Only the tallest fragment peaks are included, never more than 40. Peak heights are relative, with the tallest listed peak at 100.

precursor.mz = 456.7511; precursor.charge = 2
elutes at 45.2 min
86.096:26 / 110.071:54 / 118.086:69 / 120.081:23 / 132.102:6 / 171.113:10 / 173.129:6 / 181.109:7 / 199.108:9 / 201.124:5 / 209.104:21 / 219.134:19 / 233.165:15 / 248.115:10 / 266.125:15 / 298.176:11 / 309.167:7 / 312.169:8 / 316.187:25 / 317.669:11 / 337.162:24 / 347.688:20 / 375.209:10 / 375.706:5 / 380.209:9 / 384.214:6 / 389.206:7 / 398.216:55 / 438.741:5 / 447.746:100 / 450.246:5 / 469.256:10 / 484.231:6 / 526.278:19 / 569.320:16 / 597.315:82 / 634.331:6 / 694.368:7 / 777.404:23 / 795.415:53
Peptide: FIHAGAPTV - secure, 99%
Modified residues: none | Chemical formula: C43H65N11O11 | Precursor mass error: +1.3 ppm | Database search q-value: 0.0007 | Taxon: Homo sapiens | Measured neutral mass: 911.488 Da | Stretches of unproven order: F1-H3
Labelled peaks: parent-H2O++ (447.75) | b6 (597.32) | y1 (118.09) | b3 (398.22) | H immonium (110.07) | b8 (795.42) | L/I immonium (86.10) | y3 (316.19) | internal HAGA (337.16) | b8-H2O (777.40) | F immonium (120.08) | internal HA (209.10) | b7++ (347.69) | y2 (219.13) | b5 (526.28) | a6 (569.32) | internal HAG (266.13) | a2 (233.17) | y7-H2O++ (317.67) | y3-H2O (298.18) | b4 (469.26) | internal PT-CO (171.11) | b3-H2O (380.21) | internal PT (199.11) | b7 (694.37) | b8-H2O++ (389.21) | internal HA-CO (181.11) | y7-H2O (634.33) | y2-H2O (201.12)

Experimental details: In terms of species, the sample is from Homo sapiens. The sample: run type: fraction series; strain: SK-N-MC expressing HLA-A*02:01; material: cells; health: Ewing sarcoma; treatment: interferon gamma; dose: 100 IU/mL; time: 24 h; extract: HLA class I peptides (bb7.2 immunoprecipitation); fraction: 5. No protease was used to prepare these peptides. Instrument: Orbitrap Fusion, HCD.